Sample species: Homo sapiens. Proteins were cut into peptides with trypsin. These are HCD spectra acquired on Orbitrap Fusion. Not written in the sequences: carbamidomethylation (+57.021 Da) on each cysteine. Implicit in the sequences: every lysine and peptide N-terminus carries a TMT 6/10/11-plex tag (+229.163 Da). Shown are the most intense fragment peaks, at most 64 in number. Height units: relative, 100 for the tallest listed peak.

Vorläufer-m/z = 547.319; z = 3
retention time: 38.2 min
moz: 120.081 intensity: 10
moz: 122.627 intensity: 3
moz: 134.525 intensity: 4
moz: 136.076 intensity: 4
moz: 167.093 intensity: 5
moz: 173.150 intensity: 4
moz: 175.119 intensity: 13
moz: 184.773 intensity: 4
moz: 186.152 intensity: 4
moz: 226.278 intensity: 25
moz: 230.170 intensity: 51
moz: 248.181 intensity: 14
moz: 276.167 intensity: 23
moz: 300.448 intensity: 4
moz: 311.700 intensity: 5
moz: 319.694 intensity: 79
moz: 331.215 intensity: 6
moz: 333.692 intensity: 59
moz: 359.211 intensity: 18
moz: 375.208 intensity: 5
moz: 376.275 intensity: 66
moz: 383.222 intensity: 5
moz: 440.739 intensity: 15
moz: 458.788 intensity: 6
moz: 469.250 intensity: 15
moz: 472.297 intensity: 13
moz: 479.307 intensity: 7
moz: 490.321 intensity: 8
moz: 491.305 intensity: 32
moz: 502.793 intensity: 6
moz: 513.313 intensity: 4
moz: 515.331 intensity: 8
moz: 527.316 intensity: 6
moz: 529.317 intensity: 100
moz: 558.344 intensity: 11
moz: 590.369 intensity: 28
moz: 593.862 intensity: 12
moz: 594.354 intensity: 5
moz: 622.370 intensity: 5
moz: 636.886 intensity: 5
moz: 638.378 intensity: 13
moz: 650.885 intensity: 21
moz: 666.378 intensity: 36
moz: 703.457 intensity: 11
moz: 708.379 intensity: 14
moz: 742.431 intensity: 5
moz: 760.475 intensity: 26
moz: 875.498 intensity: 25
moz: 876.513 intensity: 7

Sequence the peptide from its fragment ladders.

Precursor m/z = 547.319, charge = 3+, neutral mass = 1638.935 Da.

Start at 19.018 (water plus a proton) and follow the y series from the C-terminus:
y1 376.275: +357.257 = K(+229.16)
y2 491.305: +115.030 = D
y3 590.369: +99.064 = V
y4 703.457: +113.088 = L/I
y5 760.475: +57.018 = G
y6 875.498: +115.023 = tentatively D
The gap from the last y ion to the whole peptide (MH+) is 764.44, which corresponds to a gap that this step does not resolve

Reading from the N-terminal end, the b series starts at a proton (1.007):
b1 359.211: +358.204 = E with the terminal +229.16
b2 472.297: +113.086 = L/I
b3 529.317: +57.020 = G
b4 666.378: +137.061 = H

The complement of y 875.498 lies 99.07 from b 666.378: V

These steps get as far as ELGHV(115.023 Da)GLVDK, leaving the gaps open. Mass does not tell L from I, so L stands for either.

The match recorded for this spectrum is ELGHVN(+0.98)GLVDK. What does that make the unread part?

The gap of 115.023 is N(+0.98), calculated 115.027.
The whole peptide comes to 1638.935 Da, against 1638.935 measured.

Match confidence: 99%
Fragment annotation: 230.17 -> tag ion | 331.22 -> a1 | 333.69 -> b4^2+ | 359.21 -> b1 | 376.28 -> y1 | 383.22 -> b5^2+ | 440.74 -> b6^2+ | 469.25 -> b7^2+ | 472.30 -> b2 | 491.31 -> y2 | 529.32 -> b3 | 590.37 -> y3 | 638.38 -> a4 | 666.38 -> b4 | 703.46 -> y4 | 760.48 -> y5 | 875.50 -> y6